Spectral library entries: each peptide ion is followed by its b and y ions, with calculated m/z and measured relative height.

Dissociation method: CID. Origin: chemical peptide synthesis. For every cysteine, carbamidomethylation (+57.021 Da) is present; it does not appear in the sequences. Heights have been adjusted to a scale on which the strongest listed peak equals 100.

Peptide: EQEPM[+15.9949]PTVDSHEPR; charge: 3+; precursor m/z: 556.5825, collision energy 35
[175.12, 1] <y1>
[201.11, 1] <y3++>
[258.11, 1] <b2>
[269.64, 1] <y4++>
[272.17, 2] <y2>
[313.16, 2] <y5++>
[370.67, 6] <y6++>
[387.15, 1] <b3>
[401.21, 1] <y3>
[420.20, 2] <y7++>
[519.25, 50] <y9++>
[538.27, 3] <y4>
[592.77, 2] <y10++>
[625.31, 1] <y5>
[631.24, 1] <b5>
[634.27, 1] <b11++>
[641.30, 100] <y11++>
[740.33, 1] <y6>
[747.31, 1] <b13++>
[769.85, 1] <y13++>
[839.40, 1] <y7>
[928.41, 1] <b8>
[940.45, 1] <y8>
[1037.50, 1] <y9>
[1043.44, 1] <b9>
[1184.54, 1] <y10>

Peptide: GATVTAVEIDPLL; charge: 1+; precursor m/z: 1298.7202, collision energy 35
[430.23, 1] <b5>
[457.27, 3] <y4>
[501.27, 8] <b6>
[570.35, 1] <y5>
[600.34, 17] <b7>
[699.39, 10] <y6>
[729.38, 25] <b8>
[798.46, 9] <y7>
[842.46, 58] <b9>
[869.50, 4] <y8>
[957.49, 100] <b10>
[970.55, 8] <y9>
[1054.54, 13] <b11>
[1069.61, 3] <y10>
[1167.63, 69] <b12>
[1170.66, 2] <y11>
[1241.70, 2] <y12>

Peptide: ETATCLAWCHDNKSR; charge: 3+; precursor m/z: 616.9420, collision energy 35
[175.12, 1] <y1>
[231.10, 2] <b2>
[252.65, 12] <y4++>
[262.15, 2] <y2>
[302.13, 1] <b3>
[310.16, 1] <y5++>
[378.69, 4] <y6++>
[390.25, 3] <y3>
[403.18, 3] <b4>
[458.71, 27] <y7++>
[504.29, 5] <y4>
[551.75, 100] <y8++>
[563.21, 3] <b5>
[587.26, 70] <y9++>
[619.32, 1] <y5>
[643.81, 59] <y10++>
[673.27, 1] <b11++>
[676.30, 2] <b6>
[723.82, 95] <y11++>
[730.29, 11] <b12++>
[747.33, 5] <b7>
[774.35, 34] <y12++>
[794.34, 1] <b13++>
[809.86, 54] <y13++>
[860.39, 2] <y14++>
[916.41, 2] <y7>

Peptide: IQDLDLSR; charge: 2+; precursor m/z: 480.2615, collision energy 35
[175.12, 4] <y1>
[242.15, 5] <b2>
[262.15, 27] <y2>
[302.18, 1] <y5++>
[357.18, 2] <b3>
[359.69, 1] <y6++>
[375.24, 18] <y3>
[423.72, 5] <y7++>
[490.26, 10] <y4>
[585.29, 8] <b5>
[603.35, 9] <y5>
[698.37, 10] <b6>
[718.37, 100] <y6>
[785.40, 2] <b7>
[846.43, 35] <y7>

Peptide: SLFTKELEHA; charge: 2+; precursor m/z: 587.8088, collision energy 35
[201.12, 9] <b2>
[227.11, 13] <y2>
[289.17, 1] <b5++>
[299.65, 1] <y5++>
[348.19, 6] <b3>
[356.16, 6] <y3>
[363.69, 3] <y6++>
[410.23, 1] <b7++>
[414.22, 4] <y7++>
[449.24, 8] <b4>
[469.24, 9] <y4>
[487.75, 100] <y8++>
[543.28, 63] <b9++>
[544.29, 28] <y9++>
[577.33, 1] <b5>
[598.28, 12] <y5>
[706.38, 7] <b6>
[726.38, 22] <y6>
[819.46, 8] <b7>
[827.43, 34] <y7>
[948.50, 25] <b8>
[974.49, 30] <y8>
[1085.56, 1] <b9>

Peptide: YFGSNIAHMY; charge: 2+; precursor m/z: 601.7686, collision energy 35
[182.08, 1] <y1>
[311.14, 23] <b2>
[313.12, 4] <y2>
[368.16, 4] <b3>
[418.19, 1] <y7++>
[445.71, 2] <b8++>
[446.70, 1] <y8++>
[450.18, 11] <y3>
[455.19, 3] <b4>
[511.23, 11] <b9++>
[520.24, 8] <y9++>
[521.22, 27] <y4>
[569.24, 3] <b5>
[634.30, 7] <y5>
[682.32, 7] <b6>
[748.34, 8] <y6>
[753.36, 3] <b7>
[835.38, 7] <y7>
[890.42, 7] <b8>
[892.40, 100] <y8>
[1021.46, 4] <b9>
[1039.47, 5] <y9>

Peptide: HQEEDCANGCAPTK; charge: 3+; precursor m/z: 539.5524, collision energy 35
[173.11, 1] <y3++>
[198.09, 1] <b3++>
[248.16, 4] <y2>
[262.61, 1] <b4++>
[266.12, 3] <b2>
[288.64, 5] <y5++>
[317.15, 6] <y6++>
[320.12, 12] <b5++>
[345.21, 52] <y3>
[374.18, 36] <y7++>
[395.17, 6] <b3>
[400.14, 52] <b6++>
[409.69, 19] <y8++>
[416.25, 23] <y4>
[435.66, 81] <b7++>
[489.71, 9] <y9++>
[492.68, 37] <b8++>
[521.19, 26] <b9++>
[524.21, 15] <b4>
[547.22, 2] <y10++>
[576.28, 21] <y5>
[601.20, 12] <b10++>
[611.74, 1] <y11++>
[633.30, 92] <y6>
[636.72, 32] <b11++>
[639.24, 27] <b5>
[685.25, 2] <b12++>
[735.77, 11] <b13++>
[740.30, 1] <y13++>
[747.35, 100] <y7>
[799.27, 47] <b6>
[818.38, 14] <y8>
[870.30, 34] <b7>
[978.41, 1] <y9>
[984.35, 3] <b8>
[1041.37, 1] <b9>
[1093.44, 1] <y10>
[1201.40, 1] <b10>
[1272.44, 1] <b11>

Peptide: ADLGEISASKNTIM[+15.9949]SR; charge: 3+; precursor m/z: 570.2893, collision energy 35
[175.12, 1] <y1>
[187.07, 4] <b2>
[205.10, 1] <y3++>
[261.64, 2] <y4++>
[262.15, 2] <y2>
[300.16, 6] <b3>
[312.16, 1] <y5++>
[357.18, 3] <b4>
[369.18, 1] <y6++>
[409.19, 10] <y3>
[433.23, 4] <y7++>
[476.75, 6] <y8++>
[486.22, 12] <b5>
[512.27, 10] <y9++>
[522.27, 10] <y4>
[543.77, 6] <b11++>
[555.78, 37] <y10++>
[594.30, 13] <b12++>
[599.30, 11] <b6>
[612.32, 38] <y11++>
[623.32, 4] <y5>
[650.84, 5] <b13++>
[676.85, 18] <y12++>
[686.34, 3] <b7>
[705.36, 100] <y13++>
[724.36, 1] <b14++>
[737.36, 9] <y6>
[757.37, 2] <b8>
[761.90, 85] <y14++>
[819.41, 5] <y15++>
[844.40, 2] <b9>
[865.46, 1] <y7>
[952.49, 1] <y8>
[972.50, 2] <b10>
[1023.53, 1] <y9>
[1086.54, 1] <b11>
[1110.56, 1] <y10>
[1187.59, 1] <b12>

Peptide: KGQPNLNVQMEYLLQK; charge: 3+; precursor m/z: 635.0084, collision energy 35
[186.12, 1] <b2>
[206.12, 1] <b4++>
[251.17, 1] <y4++>
[263.14, 3] <b5++>
[275.17, 11] <y2>
[314.18, 19] <b3>
[319.68, 2] <b6++>
[332.71, 1] <y5++>
[376.71, 16] <b7++>
[388.26, 37] <y3>
[397.23, 3] <y6++>
[411.24, 2] <b4>
[426.24, 83] <b8++>
[462.75, 25] <y7++>
[490.27, 40] <b9++>
[501.34, 27] <y4>
[525.28, 7] <b5>
[526.78, 23] <y8++>
[555.79, 93] <b10++>
[576.31, 32] <y9++>
[620.31, 70] <b11++>
[638.36, 4] <b6>
[664.40, 62] <y5>
[689.87, 3] <y11++>
[701.84, 45] <b12++>
[746.90, 2] <y12++>
[752.40, 56] <b7>
[758.38, 71] <b13++>
[793.45, 78] <y6>
[795.42, 38] <y13++>
[814.93, 71] <b14++>
[851.47, 35] <b8>
[859.45, 3] <y14++>
[878.96, 88] <b15++>
[887.96, 3] <y15++>
[924.49, 100] <y7>
[979.53, 29] <b9>
[1052.54, 33] <y8>
[1110.57, 3] <b10>
[1151.61, 3] <y9>
[1239.61, 1] <b11>
[1265.66, 1] <y10>
[1402.68, 1] <b12>
[1515.76, 1] <b13>
[1628.85, 1] <b14>

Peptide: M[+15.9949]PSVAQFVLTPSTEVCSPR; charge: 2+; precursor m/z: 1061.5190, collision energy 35
[332.13, 1] <b3>
[359.20, 1] <y3>
[431.20, 1] <b4>
[502.23, 2] <b5>
[519.23, 3] <y4>
[567.27, 1] <y10++>
[618.30, 3] <y5>
[630.29, 4] <b6>
[673.34, 1] <y12++>
[747.35, 3] <y6>
[777.36, 6] <b7>
[810.91, 2] <y14++>
[846.42, 2] <y15++>
[848.39, 3] <y7>
[876.43, 14] <b8>
[895.96, 2] <y16++>
[935.43, 3] <y8>
[939.47, 4] <y17++>
[988.00, 3] <y18++>
[989.51, 18] <b9>
[1032.48, 100] <y9>
[1090.56, 19] <b10>
[1133.53, 49] <y10>
[1187.61, 1] <b11>
[1246.61, 33] <y11>
[1274.64, 1] <b12>
[1345.68, 13] <y12>
[1375.69, 2] <b13>
[1492.75, 9] <y13>
[1504.74, 1] <b14>
[1603.80, 2] <b15>
[1620.81, 4] <y14>
[1691.84, 6] <y15>
[1763.83, 1] <b16>
[1790.91, 1] <y16>
[1850.87, 1] <b17>
[1877.94, 1] <y17>
[1947.92, 1] <b18>

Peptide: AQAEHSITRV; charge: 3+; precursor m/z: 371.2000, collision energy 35
[118.09, 1] <y1>
[188.12, 1] <y3++>
[200.10, 15] <b2>
[244.66, 1] <y4++>
[269.12, 1] <b5++>
[271.14, 2] <b3>
[274.19, 1] <y2>
[288.18, 1] <y5++>
[312.64, 1] <b6++>
[356.71, 3] <y6++>
[369.18, 1] <b7++>
[375.24, 1] <y3>
[400.18, 1] <b4>
[421.23, 5] <y7++>
[456.75, 100] <y8++>
[488.32, 1] <y4>
[497.76, 1] <b9++>
[520.78, 4] <y9++>
[537.24, 1] <b5>
[575.35, 2] <y5>
[624.27, 1] <b6>
[712.41, 1] <y6>
[737.36, 1] <b7>

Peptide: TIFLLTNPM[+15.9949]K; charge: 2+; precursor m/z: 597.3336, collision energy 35
[215.14, 20] <b2>
[294.15, 1] <y2>
[303.65, 1] <y5++>
[360.19, 1] <y6++>
[362.21, 19] <b3>
[391.20, 32] <y3>
[475.29, 23] <b4>
[490.27, 66] <y8++>
[505.24, 51] <y4>
[588.38, 100] <b5>
[606.29, 59] <y5>
[689.42, 26] <b6>
[719.38, 48] <y6>
[803.47, 11] <b7>
[832.46, 25] <y7>
[900.52, 2] <b8>
[979.53, 95] <y8>
[1047.55, 10] <b9>
[1092.61, 1] <y9>